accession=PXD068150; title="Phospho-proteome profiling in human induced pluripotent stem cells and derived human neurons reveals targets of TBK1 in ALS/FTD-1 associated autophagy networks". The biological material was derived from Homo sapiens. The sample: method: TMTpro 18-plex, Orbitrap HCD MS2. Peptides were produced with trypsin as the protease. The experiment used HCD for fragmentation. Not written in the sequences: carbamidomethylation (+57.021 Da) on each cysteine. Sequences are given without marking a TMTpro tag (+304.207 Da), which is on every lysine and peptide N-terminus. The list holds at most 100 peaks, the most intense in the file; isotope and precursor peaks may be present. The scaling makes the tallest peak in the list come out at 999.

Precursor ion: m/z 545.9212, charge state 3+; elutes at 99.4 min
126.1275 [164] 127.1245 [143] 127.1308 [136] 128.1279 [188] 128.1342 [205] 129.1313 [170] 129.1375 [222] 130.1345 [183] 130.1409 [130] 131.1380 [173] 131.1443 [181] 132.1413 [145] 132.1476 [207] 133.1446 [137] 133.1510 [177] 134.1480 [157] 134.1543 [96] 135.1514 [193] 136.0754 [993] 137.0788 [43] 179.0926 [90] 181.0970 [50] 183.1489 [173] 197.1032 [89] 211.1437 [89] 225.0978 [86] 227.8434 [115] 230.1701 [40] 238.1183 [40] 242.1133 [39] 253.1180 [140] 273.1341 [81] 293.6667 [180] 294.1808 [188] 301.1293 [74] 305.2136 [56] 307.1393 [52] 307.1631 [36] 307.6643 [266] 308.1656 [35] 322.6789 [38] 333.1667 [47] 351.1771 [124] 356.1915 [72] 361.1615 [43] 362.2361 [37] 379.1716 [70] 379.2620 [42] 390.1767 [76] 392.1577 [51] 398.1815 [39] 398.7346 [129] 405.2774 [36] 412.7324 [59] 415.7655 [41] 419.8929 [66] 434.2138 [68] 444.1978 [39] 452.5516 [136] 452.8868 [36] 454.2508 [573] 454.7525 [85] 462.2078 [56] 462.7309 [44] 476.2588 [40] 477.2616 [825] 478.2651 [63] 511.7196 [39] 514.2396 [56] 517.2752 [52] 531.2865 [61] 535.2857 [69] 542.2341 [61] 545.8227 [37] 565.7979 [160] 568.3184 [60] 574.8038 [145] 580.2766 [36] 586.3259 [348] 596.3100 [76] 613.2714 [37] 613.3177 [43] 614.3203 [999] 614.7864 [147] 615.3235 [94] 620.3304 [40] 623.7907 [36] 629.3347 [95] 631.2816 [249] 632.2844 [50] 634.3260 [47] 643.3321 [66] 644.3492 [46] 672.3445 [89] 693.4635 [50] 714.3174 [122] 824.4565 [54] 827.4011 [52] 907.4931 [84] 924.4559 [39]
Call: GDHPLT[+79.9663]PGSHYA - confident, 99%
Chemical formula: C63[13C]7H104N17[15N]2O24P
Monoisotopic mass: 1634.7415 Da
Mass error: +0.2 ppm
Explained intensity: 80%
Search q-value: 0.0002
Protein: Calcium release-activated calcium channel protein 1 (ORAI1, Q96D31)
Taxon: Homo sapiens
Order not fixed by the main ion series: P7-G8, Y11-A12
Peaks accounted for:
- 126.1275: reporter ion
- 127.1245: reporter ion
- 127.1308: reporter ion
- 128.1279: reporter ion
- 128.1342: reporter ion
- 129.1313: reporter ion
- 129.1375: reporter ion
- 130.1345: reporter ion
- 130.1409: reporter ion
- 131.1380: reporter ion
- 131.1443: reporter ion
- 132.1413: reporter ion
- 132.1476: reporter ion
- 133.1446: reporter ion
- 133.1510: reporter ion
- 134.1480: reporter ion
- 134.1543: reporter ion
- 135.1514: reporter ion
- 136.0754: imm Y
- 137.0788: imm Y M+1
- 183.1489: int(PL-CO)
- 197.1032: int(SH-CO)
- 211.1437: int(PL)
- 225.0978: int(SH)
- 242.1133: int(PGS)
- 253.1180: y2
- 273.1341: int(HY-CO)
- 301.1293: int(HY)
- 305.2136: whole tag
- 307.1393: y6-H2O(2+)
- 307.6643: b3(2+)
- 308.1656: b3(2+) M+1
- 356.1915: b4(2+)
- 362.2361: b1
- 379.1716: int(PGSH)
- 390.1767: y3
- 392.1577: int(PLT[+79.9663])
- 412.7324: b5(2+)
- 454.2508: b6-H3PO4(2+)
- 454.7525: b6-H3PO4(2+) M+1
- 462.7309: y9-H3PO4(2+)
- 477.2616: b2
- 478.2651: b2 M+1
- 511.7196: y9(2+)
- 531.2865: b8-H3PO4(2+)
- 542.2341: int(PGSHY)
- 574.8038: b9-H3PO4(2+)
- 580.2766: b8(2+)
- 586.3259: a3
- 596.3100: b3-H2O
- 613.2714: y6-H2O
- 614.3203: b3
- 614.7864: b9-H2O(2+)
- 615.3235: b3 M+1
- 623.7907: b9(2+)
- 631.2816: y6
- 632.2844: y6 M+1
- 643.3321: b10-H3PO4(2+)
- 714.3174: y7-H3PO4
- 824.4565: b5
- 827.4011: y8-H3PO4
- 907.4931: b6-H3PO4
- 924.4559: y9-H3PO4